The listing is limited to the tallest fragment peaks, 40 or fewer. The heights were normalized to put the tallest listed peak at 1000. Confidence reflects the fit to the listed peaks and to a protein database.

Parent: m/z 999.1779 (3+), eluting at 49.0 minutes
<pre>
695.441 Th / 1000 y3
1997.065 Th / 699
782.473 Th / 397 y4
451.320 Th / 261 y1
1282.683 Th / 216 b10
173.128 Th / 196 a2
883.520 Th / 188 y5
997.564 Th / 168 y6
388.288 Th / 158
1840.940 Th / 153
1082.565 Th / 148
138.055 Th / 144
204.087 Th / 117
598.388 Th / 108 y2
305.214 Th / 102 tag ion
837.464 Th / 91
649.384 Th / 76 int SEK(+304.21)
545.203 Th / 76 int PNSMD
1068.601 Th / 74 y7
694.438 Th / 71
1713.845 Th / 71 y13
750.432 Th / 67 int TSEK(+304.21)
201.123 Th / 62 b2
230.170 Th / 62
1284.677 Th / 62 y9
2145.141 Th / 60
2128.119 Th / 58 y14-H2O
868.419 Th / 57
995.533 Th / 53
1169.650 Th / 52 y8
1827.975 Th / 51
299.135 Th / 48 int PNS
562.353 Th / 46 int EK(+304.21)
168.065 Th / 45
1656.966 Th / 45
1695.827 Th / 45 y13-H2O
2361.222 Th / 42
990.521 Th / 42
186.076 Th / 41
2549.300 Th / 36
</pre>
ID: SISGTSTSEK(+304.21)PNSMDTANTSPFK(+304.21)
Match confidence: 0.99
Not ruled out: none close
Mods: a TMTpro tag on K10 and a TMTpro tag on K23
Theoretical neutral mass: 2994.5101 Da
Error: +0.6 ppm
Backbone bonds with an ion: 11 of 22
Protein: RAS protein activator like 2 (Rasal2, A0A8I6ABU3)
Residues: 163-185

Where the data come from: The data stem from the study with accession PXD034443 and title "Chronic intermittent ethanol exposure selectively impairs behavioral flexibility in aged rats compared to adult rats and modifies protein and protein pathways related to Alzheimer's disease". Sample source (organism): Rattus norvegicus. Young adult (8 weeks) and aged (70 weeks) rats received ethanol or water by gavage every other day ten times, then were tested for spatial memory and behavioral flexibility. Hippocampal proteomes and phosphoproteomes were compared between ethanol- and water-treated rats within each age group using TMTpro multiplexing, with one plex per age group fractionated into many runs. Conditions of this sample: material: hippocampus; time: young adult (8 weeks old at start); tmt mix: ethanol gavage and water gavage rats; fraction: 23. The digesting enzyme was trypsin. Spectrometer: Q Exactive HF.